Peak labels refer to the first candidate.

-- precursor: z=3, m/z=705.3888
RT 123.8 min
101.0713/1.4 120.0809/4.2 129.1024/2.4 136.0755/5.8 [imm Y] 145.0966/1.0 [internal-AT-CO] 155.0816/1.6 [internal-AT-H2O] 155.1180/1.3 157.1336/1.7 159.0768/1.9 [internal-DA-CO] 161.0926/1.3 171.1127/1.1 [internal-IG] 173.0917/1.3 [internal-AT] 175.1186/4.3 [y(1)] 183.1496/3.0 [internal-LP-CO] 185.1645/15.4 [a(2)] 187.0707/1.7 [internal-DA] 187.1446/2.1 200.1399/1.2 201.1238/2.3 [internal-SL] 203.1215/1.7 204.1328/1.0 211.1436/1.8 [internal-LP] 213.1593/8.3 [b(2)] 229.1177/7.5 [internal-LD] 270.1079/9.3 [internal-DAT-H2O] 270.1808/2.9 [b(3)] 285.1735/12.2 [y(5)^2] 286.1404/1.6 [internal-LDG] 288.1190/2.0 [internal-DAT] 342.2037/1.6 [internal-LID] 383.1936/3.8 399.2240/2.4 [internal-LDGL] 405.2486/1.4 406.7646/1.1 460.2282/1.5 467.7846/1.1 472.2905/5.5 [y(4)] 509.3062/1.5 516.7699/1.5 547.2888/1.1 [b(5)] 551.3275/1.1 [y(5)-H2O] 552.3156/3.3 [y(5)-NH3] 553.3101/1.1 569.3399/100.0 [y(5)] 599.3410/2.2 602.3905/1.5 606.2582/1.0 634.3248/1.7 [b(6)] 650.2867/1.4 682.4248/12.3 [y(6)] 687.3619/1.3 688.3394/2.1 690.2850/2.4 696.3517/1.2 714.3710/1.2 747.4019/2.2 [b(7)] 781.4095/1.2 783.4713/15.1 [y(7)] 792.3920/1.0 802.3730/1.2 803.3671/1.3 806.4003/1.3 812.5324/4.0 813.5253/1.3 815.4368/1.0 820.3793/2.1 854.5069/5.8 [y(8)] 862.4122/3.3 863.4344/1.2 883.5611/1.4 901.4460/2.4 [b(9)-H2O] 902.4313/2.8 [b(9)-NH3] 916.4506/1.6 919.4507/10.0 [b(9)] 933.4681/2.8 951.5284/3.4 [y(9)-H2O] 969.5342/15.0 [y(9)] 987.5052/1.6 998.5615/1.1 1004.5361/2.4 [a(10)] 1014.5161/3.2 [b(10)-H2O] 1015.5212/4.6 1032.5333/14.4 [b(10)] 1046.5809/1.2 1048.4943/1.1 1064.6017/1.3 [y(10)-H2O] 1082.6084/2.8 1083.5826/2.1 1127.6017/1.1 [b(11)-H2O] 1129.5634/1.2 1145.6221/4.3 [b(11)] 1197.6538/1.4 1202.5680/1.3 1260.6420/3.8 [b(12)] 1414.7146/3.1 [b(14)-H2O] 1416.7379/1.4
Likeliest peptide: VIGYNSLDGLIDATLPPSIR
Probability correct: 99%
Molecular formula: C95H156N24O30
Mass error: +1.3 ppm
Neutral mass: 2113.145 Da
Stretches of unproven order: V1-I2, Y4-N5, D8-G9, P17-I19

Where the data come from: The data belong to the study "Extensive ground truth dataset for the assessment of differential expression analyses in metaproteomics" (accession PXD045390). FASP (pure cultures, matrix 1) or S-Trap (matrices 2, 3) lysis and tryptic digestion, C18 desalting; peptides mixed at defined ratios; 1 µg on 75 cm C18 nanoLC, 140 min gradient, Orbitrap Exploris 480 DDA top15. Proteins were subjected to digestion with trypsin. Measured on Orbitrap Exploris 480 (HCD).